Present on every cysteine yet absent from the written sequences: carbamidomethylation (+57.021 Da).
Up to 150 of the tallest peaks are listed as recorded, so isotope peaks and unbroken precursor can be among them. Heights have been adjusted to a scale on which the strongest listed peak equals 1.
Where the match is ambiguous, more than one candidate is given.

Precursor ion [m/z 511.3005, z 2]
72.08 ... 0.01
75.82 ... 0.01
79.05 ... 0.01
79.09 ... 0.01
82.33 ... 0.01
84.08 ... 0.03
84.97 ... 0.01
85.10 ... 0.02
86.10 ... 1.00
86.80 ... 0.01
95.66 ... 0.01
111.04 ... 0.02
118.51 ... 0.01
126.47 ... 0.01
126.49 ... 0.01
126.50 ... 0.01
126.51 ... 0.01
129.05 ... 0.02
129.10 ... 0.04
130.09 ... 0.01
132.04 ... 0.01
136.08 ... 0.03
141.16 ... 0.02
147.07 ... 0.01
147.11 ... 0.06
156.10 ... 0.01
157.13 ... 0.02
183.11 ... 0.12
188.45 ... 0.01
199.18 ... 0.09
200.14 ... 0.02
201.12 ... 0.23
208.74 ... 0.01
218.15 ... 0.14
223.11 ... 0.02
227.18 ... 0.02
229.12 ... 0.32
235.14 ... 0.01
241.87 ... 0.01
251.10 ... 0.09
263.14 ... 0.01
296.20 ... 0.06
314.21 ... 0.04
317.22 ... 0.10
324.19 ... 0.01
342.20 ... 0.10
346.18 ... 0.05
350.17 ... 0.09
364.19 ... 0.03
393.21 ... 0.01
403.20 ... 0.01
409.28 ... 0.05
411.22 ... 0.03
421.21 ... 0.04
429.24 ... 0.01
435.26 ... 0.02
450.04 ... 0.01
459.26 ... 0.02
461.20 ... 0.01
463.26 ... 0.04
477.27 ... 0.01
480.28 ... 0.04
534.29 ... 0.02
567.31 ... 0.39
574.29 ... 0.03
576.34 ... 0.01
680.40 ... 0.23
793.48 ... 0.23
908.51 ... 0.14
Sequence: LDLISYVAK, 99%
Theoretical neutral mass: 1020.5855 Da
Precursor mass error: +0.9 ppm
Intensity explained: 86%
Backbone bonds with an ion: 8 of 8
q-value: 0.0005
Protein match: Glyceraldehyde-3-phosphate dehydrogenase (GPD, Q8WZN0)
Location: 324-332
Species: Sordaria macrospora
Specificity: one end was not made by the enzyme
Residues the ladder does not order: none
Fragment ions:
147.11 → y1
218.15 → y2
317.22 → y3
480.28 → y4
567.31 → y5
680.40 → y6
793.48 → y7
908.51 → y8
229.12 → b2
342.20 → b3
129.10 → y1-H2O
130.09 → y1-NH3
200.14 → y2-H2O
463.26 → y4-NH3
324.19 → b3-H2O
201.12 → a2
314.21 → a3
199.18 → int(LI-CO)
223.11 → int(SY-CO)
227.18 → int(LI)
235.14 → int(YV-CO)
251.10 → int(SY)
263.14 → int(YV)
346.18 → int(ISY-H2O)
350.17 → int(SYV)
364.19 → int(ISY)
421.21 → int(SYVA)
429.24 → int(DLIS)
477.27 → int(LISY)
72.08 → imm(V)
84.08 → imm(K-NH3)
86.10 → imm(L/I)
136.08 → imm(Y)

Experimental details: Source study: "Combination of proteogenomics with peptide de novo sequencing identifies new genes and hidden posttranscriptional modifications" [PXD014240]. Species of origin: Sordaria macrospora. The proteins underwent trypsin digestion.